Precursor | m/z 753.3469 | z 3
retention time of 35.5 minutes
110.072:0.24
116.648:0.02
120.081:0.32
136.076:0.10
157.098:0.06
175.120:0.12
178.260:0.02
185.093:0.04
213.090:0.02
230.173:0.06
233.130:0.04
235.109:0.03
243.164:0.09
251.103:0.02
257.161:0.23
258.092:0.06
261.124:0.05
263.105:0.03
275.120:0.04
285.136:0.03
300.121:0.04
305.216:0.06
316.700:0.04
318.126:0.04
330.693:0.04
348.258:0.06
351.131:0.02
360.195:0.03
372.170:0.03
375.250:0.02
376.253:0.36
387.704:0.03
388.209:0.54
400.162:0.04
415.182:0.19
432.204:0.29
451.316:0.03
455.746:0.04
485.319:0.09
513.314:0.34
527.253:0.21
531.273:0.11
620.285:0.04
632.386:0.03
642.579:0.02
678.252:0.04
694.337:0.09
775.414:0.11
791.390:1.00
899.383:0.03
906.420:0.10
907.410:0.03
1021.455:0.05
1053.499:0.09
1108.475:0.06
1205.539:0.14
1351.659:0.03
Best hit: [TMTpro]-AHFDYDPSDDPYVPC[Carbamidomethyl]R
Estimated probability: 0.99
Mods: a TMTpro tag on the N-terminus and carbamidomethylation on C15
Formula: C94[13C]7H141N23[15N]2O32S
Calculated mass: 2257.0071 Da
Intensity explained: 89%
Bond coverage: 13 of 15
Protein: Protein PALS1 (Pals1, Q9JLB2)
Protein positions: 352-367
Stretches of unproven order: Y5-D6, P14-C15
Fragment ions: 175.12 -> y1 +R | 432.20 -> y3 +PC[Carbamidomethyl] | 531.27 -> y4 +V | 694.34 -> y5 +Y | 791.39 -> y6 +P | 906.42 -> y7 +D | 1021.46 -> y8 +D | 1108.48 -> y9 +S | 1205.54 -> y10 +P | 376.25 -> b1 +[TMTpro]-A | 513.31 -> b2 +H | 257.16 -> b2++ | 330.69 -> b3++ +F | 775.41 -> b4 +D | 388.21 -> b4++ | 1053.50 -> b6 +YD | 527.25 -> b6++ | 318.13 -> y2-NH3 | 415.18 -> y3-NH3 | 348.26 -> a1 | 485.32 -> a2 | 632.39 -> a3 | 157.10 -> int PS-CO | 185.09 -> int PS | 213.09 -> int DP | 233.13 -> int PY-CO | 235.11 -> int FD-CO | 258.09 -> int PC[Carbamidomethyl] | 261.12 -> int PY | 263.11 -> int FD | 285.14 -> int HF | 300.12 -> int DPS | 360.20 -> int PYV | 400.16 -> int HFD | 110.07 -> immonium H | 120.08 -> immonium F | 136.08 -> immonium Y | 305.22 -> whole tag

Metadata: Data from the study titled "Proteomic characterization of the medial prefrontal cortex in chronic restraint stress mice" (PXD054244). This one is from Mus musculus. Sample details: material: medial prefrontal cortex. Digestion protease: trypsin. Instrument of acquisition: Orbitrap Fusion Lumos.